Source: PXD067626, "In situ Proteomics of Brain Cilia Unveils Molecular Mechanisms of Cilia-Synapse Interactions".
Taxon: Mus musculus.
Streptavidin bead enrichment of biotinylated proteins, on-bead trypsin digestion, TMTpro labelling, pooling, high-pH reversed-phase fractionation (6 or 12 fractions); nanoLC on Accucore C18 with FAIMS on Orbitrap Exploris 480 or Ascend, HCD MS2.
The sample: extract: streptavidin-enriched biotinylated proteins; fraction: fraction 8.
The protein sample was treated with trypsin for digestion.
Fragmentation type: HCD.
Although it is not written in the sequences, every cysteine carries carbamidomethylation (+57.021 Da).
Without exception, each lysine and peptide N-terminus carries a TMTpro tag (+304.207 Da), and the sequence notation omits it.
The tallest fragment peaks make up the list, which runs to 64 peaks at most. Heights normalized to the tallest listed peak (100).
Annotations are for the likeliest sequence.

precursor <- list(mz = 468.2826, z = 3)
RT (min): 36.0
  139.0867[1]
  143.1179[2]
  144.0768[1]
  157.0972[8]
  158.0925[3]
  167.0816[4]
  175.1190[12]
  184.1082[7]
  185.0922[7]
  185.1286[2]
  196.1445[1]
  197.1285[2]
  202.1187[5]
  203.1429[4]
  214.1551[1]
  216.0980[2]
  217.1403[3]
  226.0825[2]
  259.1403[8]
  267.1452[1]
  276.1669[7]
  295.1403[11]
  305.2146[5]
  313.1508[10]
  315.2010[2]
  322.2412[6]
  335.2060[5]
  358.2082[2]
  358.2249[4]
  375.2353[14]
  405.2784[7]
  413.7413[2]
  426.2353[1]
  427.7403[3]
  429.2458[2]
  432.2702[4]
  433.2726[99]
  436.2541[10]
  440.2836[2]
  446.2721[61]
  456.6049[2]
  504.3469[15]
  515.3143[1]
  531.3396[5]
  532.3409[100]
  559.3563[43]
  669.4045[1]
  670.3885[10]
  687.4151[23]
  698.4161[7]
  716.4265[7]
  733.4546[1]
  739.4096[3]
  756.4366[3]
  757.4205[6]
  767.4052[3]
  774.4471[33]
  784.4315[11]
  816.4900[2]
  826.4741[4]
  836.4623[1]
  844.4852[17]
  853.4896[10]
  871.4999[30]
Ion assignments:
| m/z | ion |
|---|---|
| 175.1190 | y1 |
| 276.1669 | y2 |
| 375.2353 | y3 |
| 446.2721 | y4 |
| 559.3563 | y5 |
| 687.4151 | y6 |
| 774.4471 | y7 |
| 871.4999 | y8 |
| 436.2541 | y8(2+) |
| 433.2726 | b1 |
| 532.3409 | b2 |
| 716.4265 | b4 |
| 844.4852 | b5 |
| 158.0925 | y1-17 |
| 259.1403 | y2-17 |
| 358.2082 | y3-17 |
| 429.2458 | y4-17 |
| 669.4045 | y6-18 |
| 670.3885 | y6-17 |
| 335.2060 | y6-18(2+) |
| 756.4366 | y7-18 |
| 757.4205 | y7-17 |
| 853.4896 | y8-18 |
| 427.7403 | y8-17(2+) |
| 515.3143 | b2-17 |
| 698.4161 | b4-18 |
| 826.4741 | b5-18 |
| 405.2784 | a1 |
| 504.3469 | a2 |
| 816.4900 | a5 |
| 157.0972 | internal-PS-28 |
| 167.0816 | internal-PS-18 |
| 185.0922 | internal-PS |
| 185.1286 | internal-IA |
| 197.1285 | internal-VP |
| 216.0980 | internal-SQ |
| 295.1403 | internal-PSQ-18 |
| 313.1508 | internal-PSQ |
| 426.2353 | internal-PSQI |
| 305.2146 | cleaved tag |
Best candidate: QVPSQIAVTR (confident, 99%)
Modifications: only the fixed ones; Calculated mass: 1401.8265 Da; Organism: Mus musculus; Neutral mass: 1401.826 Da; Residues whose order the peaks leave open: none